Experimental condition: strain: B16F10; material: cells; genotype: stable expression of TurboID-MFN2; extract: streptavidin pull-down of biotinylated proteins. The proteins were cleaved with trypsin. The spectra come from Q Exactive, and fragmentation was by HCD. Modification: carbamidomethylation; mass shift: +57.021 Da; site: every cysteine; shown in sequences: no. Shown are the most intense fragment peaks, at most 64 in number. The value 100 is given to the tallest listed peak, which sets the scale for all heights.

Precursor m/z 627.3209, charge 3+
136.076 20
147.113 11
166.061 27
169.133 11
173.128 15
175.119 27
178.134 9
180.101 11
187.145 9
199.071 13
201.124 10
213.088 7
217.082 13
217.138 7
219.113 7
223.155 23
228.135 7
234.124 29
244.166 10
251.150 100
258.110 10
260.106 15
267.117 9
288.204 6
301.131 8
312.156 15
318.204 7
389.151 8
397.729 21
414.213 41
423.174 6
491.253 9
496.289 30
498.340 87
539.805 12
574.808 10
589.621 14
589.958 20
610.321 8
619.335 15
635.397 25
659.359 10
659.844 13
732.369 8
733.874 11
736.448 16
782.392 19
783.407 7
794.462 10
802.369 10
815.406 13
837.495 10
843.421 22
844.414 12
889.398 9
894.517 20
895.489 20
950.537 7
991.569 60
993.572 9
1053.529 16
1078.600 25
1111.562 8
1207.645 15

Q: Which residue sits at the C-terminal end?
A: Arginine, symbol R.

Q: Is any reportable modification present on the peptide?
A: No.

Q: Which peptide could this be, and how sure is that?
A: LHYMQESPGTTHPLLR
Conf.: very strong

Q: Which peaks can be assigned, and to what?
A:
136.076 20 immonium Y
147.113 11 unknown
166.061 27 unknown
169.133 11 unknown
173.128 15 unknown
175.119 27 y1+
178.134 9 unknown
180.101 11 unknown
187.145 9 unknown
199.071 13 int ES-H2O
201.124 10 unknown
213.088 7 unknown
217.082 13 int ES
217.138 7 unknown
219.113 7 unknown
223.155 23 a2+
228.135 7 unknown
234.124 29 unknown
244.166 10 unknown
251.150 100 b2+
258.110 10 int QE
260.106 15 int MQ
267.117 9 unknown
288.204 6 y2+
301.131 8 int HY
312.156 15 unknown
318.204 7 y5++
389.151 8 int MQE
397.729 21 unknown
414.213 41 b3+
423.174 6 int YMQ
491.253 9 unknown
496.289 30 y9++
498.340 87 y4+
539.805 12 y10++
574.808 10 unknown
589.621 14 unknown
589.958 20 unknown
610.321 8 unknown
619.335 15 unknown
635.397 25 y5+
659.359 10 unknown
659.844 13 y12-NH3++
732.369 8 unknown
733.874 11 y13++
736.448 16 y6+
782.392 19 unknown
783.407 7 unknown
794.462 10 unknown
802.369 10 unknown
815.406 13 y14++
837.495 10 y7+
843.421 22 unknown
844.414 12 b15-H2O++
889.398 9 unknown
894.517 20 y8+
895.489 20 unknown
950.537 7 unknown
991.569 60 y9+
993.572 9 unknown
1053.529 16 unknown
1078.600 25 y10+
1111.562 8 unknown
1207.645 15 y11+